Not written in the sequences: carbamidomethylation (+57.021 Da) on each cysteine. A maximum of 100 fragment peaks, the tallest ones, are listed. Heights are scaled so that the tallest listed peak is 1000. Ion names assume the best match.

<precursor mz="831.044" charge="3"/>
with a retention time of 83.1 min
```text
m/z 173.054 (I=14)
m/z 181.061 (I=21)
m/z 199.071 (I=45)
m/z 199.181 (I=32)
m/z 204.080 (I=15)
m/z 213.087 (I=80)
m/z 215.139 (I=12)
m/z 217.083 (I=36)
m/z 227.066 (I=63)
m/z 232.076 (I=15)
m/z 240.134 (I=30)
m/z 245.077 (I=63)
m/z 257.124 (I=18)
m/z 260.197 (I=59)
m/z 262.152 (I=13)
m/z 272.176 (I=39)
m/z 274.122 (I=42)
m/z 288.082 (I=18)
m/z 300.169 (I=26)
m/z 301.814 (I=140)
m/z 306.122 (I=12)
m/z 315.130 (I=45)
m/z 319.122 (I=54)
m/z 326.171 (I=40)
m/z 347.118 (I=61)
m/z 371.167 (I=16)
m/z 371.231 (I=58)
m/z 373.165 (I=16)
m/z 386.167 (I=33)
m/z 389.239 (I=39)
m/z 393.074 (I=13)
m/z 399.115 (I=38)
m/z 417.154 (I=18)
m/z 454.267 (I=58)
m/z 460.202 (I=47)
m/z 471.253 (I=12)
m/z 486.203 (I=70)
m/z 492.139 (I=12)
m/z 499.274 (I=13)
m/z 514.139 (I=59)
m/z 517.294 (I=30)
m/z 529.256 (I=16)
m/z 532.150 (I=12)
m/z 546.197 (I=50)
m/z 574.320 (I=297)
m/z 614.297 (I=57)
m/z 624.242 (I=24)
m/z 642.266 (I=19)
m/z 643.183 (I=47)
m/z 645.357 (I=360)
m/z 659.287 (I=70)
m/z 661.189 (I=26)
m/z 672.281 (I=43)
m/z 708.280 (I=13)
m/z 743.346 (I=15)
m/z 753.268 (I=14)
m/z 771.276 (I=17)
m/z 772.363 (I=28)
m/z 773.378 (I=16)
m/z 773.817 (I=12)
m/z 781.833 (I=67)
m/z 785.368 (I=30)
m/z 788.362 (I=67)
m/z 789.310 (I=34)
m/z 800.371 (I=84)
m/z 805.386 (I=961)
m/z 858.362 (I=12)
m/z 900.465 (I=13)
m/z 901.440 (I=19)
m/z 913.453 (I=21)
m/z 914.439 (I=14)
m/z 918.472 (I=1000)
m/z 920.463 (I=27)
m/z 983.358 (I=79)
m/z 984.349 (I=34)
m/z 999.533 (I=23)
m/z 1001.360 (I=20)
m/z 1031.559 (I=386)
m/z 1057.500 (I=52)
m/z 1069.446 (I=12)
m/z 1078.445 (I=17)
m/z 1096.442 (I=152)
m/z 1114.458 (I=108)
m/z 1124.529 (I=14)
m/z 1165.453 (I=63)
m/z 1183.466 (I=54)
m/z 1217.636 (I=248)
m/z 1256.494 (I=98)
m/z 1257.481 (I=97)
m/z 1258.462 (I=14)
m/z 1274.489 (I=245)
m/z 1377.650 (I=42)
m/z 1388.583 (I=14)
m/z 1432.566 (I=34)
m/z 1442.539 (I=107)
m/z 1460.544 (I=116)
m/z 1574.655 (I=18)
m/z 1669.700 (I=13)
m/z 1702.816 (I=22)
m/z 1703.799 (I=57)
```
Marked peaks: 918.472 y8+ | 805.386 y7+ | 1031.559 y9+ | 645.357 y6+ | 574.320 y5+ | 1217.636 y10+ | 1274.489 b11+ | 1096.442 b10-H2O+ | 1460.544 b12+ | 1114.458 b10+ | 1442.539 b12-H2O+ | 1256.494 b11-H2O+ | 1257.481 b11-NH3+ | 213.087 internal PD | 983.358 b9-H2O+ | 486.203 internal PDIC | 788.362 y7-NH3+ | 245.077 b2+ | 227.066 b2-H2O+ | 347.118 internal CW | 514.139 b5-H2O+ | 260.197 y2+ | 371.231 y3-H2O+ | 454.267 internal KPDI | 319.122 internal CW-CO | 643.183 b6-H2O+ | 460.202 internal ICW | 315.130 internal GQE | 672.281 internal PDICW | 274.122 internal IC | 1377.650 y11+ | 326.171 internal PDI | 389.239 y3+ | 272.176 internal WL-CO | 399.115 b4-H2O+ | 217.083 a2+ | 984.349 b9-NH3+ | 1432.566 a12+ | 386.167 internal AGQE | 517.294 y4+ | 785.368 internal PDICWL | 300.169 internal WL | 661.189 b6+ | 1702.816 y14+ | 1001.360 b9+ | 901.440 y8-NH3+ | 288.082 internal DGD | 417.154 internal CAGQ | 257.124 internal AGQ | 771.276 b7-H2O+ | 232.076 internal CA | 204.080 internal CA-CO | 173.054 internal DG | 1669.700 b14-NH3+ | 900.465 y8-H2O+ | 532.150 b5+
Ranked matches:
- EDGDDEKPDICWLLCAGQELK [99%]
Chemical formula: C105H163N27O39S2; Calculated monoisotopic mass: 2490.1043 Da; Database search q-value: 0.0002; Species: Sordaria macrospora; Measured neutral mass: 2490.110 Da; Specificity: one end was not made by the enzyme; Residues the ladder does not order: E1-D2, G3-D5, P8-D9, L20-K21

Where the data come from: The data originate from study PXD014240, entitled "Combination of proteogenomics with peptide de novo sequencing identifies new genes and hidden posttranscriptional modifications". The analysed material came from Sordaria macrospora. Sample conditions: strain: R19027 (wild type); genotype: wild type; genome: PRJNA391581; material: mycelium; time: 7 days; medium: BMM liquid medium; method: trypsin digestion, pH 8. Protein digestion was performed with trypsin.